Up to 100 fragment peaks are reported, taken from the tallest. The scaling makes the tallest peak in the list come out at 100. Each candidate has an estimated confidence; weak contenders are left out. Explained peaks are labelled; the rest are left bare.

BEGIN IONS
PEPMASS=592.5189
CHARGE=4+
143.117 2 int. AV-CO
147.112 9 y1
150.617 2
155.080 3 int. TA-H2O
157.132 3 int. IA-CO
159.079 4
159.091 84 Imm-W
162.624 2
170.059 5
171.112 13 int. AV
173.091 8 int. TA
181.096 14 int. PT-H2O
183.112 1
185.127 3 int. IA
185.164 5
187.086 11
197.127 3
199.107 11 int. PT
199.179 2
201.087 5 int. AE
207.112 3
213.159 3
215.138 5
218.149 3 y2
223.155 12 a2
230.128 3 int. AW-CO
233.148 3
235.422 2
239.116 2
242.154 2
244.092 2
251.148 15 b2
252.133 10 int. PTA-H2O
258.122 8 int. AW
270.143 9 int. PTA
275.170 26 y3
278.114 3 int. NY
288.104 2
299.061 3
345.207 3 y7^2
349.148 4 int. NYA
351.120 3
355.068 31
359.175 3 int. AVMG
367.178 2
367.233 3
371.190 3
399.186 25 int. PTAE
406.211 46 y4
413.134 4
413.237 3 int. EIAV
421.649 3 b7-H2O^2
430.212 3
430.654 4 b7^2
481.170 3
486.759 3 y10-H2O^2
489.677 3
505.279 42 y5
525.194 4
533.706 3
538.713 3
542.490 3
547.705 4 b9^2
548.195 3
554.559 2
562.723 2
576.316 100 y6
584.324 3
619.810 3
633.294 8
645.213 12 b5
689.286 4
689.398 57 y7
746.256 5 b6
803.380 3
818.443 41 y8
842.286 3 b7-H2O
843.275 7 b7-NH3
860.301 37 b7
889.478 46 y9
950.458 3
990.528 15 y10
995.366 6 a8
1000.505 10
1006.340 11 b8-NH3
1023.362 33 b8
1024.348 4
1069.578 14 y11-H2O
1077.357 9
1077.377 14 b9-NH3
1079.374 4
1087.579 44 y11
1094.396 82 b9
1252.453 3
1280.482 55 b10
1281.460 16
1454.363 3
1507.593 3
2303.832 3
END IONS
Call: HLC[+119.0041]GDTNYAWPTAEIAVMGAK, probability 0.40
Measured neutral mass: 2366.046 Da

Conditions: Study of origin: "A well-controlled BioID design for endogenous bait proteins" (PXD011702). The sample was obtained from Homo sapiens. Sample details: strain: HCT116; material: cells; treatment: doxorubicin and biotin; dose: doxorubicin 1 µM; biotin 50 µM; time: 24 h; medium: McCoy's 5A with dialyzed FBS; extract: streptavidin enrichment of biotinylated proteins. The protein sample was treated with trypsin for digestion. Run on Q Exactive. These are deconvoluted peaks, so an ion of higher charge, the precursor included, can appear at its 1+ m/z.